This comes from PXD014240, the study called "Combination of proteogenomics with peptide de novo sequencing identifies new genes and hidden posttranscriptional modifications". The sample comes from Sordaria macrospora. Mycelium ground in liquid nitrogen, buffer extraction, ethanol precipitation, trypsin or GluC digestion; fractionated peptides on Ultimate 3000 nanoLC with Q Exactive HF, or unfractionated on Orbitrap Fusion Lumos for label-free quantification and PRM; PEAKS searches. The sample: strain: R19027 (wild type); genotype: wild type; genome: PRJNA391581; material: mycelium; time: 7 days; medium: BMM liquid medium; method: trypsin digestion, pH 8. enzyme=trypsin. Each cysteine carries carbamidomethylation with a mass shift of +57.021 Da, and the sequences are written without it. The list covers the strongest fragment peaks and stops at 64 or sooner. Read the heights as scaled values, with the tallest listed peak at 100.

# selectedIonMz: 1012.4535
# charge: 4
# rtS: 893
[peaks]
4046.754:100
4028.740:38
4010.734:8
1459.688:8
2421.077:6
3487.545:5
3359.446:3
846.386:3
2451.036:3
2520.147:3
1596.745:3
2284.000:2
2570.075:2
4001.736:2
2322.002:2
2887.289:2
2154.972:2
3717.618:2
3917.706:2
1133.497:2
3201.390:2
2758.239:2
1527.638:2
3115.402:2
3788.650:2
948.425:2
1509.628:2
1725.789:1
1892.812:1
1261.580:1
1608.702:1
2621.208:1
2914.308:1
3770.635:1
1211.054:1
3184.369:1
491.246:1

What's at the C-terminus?
Lysine, symbol K.

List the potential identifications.
EEATEKEDVEEHTVHETAQEEHPTKESAPEEGASEK (confidence 0.99)

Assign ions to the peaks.
- 491.246: y5
- 846.386: y8
- 1133.497: y11
- 1211.054: y22++
- 1261.580: y12
- 1459.688: y14
- 1509.628: b13-H2O
- 1527.638: b13
- 1596.745: y15
- 1608.702: b14-H2O
- 1725.789: y16
- 1892.812: b16
- 2154.972: y20
- 2284.000: y21
- 2322.002: b20
- 2421.077: y22
- 2451.036: b21
- 2520.147: y23
- 2570.075: b22-H2O
- 2621.208: y24
- 2758.239: y25
- 2887.289: y26
- 2914.308: b25
- 3115.402: y28
- 3184.369: b28-NH3
- 3201.390: b28
- 3359.446: y30
- 3487.545: y31
- 3717.618: y33
- 3770.635: y34-H2O
- 3788.650: y34
- 3917.706: y35
- 4046.754: prec

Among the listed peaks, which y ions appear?
y5, y8, y11, y12, y14, y15, y16, y20, y21, y22, y23, y24, y25, y26, y28, y30, y31, y33, y34 and y35.

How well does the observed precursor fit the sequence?
The calculated value is m/z 1012.4519, and the resulting error is +1.6 ppm.

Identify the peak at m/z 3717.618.
Ion: y33. m/z: 3717.618. Corresponds to the last 33 residues (TEKEDVEEHTVHETAQEEHPTKESAPEEGASEK), charge 1+.

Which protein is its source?
AMP-activated protein kinase glycogen-binding domain-containing protein (SMACR_07073, A0A8S8ZLW7), residues 612 to 647.